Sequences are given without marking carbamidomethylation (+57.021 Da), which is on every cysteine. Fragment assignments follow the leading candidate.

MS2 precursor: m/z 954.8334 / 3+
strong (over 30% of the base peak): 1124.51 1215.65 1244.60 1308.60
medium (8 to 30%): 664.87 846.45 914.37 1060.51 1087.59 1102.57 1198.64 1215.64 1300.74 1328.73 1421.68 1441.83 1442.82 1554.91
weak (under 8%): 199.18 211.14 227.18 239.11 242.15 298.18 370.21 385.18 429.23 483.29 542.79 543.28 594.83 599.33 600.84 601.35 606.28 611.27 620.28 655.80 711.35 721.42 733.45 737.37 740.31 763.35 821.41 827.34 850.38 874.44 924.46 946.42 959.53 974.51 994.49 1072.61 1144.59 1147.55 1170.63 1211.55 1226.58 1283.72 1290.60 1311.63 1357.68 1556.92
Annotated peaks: 199.18: int(LI-CO) | 211.14: int(LP) | 227.18: int(LI) | 242.15: b2+ | 298.18: int(LPS) | 370.21: b3+ | 483.29: b4+ | 599.33: b11-H2O++ | 606.28: y11++ | 611.27: y5+ | 664.87: b12++ | 711.35: y13++ | 721.42: b13++ | 740.31: y6+ | 763.35: y7-CH4SO+ | 827.34: y7+ | 850.38: y8-CH4SO+ | 914.37: y8+ | 924.46: y17++ | 1060.51: y10-CH4SO+ | 1124.51: y10+ | 1147.55: y11-CH4SO+ | 1198.64: b11-NH3+ | 1211.55: y11+ | 1215.65: b11+ | 1244.60: y12-CH4SO+ | 1290.60: y12-H2O+ | 1300.74: a12+ | 1308.60: y12+ | 1328.73: b12+ | 1357.68: y13-CH4SO+ | 1421.68: y13+ | 1441.83: b13+ | 1554.91: b14+
Possible peptides:
  LQQLIHPGQEALILPSPISSEM(+15.99)SAMR: low
  LQQLIHPGQEALILPSPISSEMSAM(+15.99)R: low
Observed mass: 2861.478 Da

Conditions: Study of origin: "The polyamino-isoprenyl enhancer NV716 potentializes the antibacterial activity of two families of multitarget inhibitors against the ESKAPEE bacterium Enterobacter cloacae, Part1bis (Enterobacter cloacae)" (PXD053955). This sample is of Enterobacter cloacae origin. Experimental condition: strain: ATCC 23355; material: cell lysate; extract: streptavidin enrichment of click-labelled proteins. The sample was digested using trypsin. Measured on Q Exactive Plus. Processing: isotope clusters collapsed and converted to charge 1; other peaks left as measured.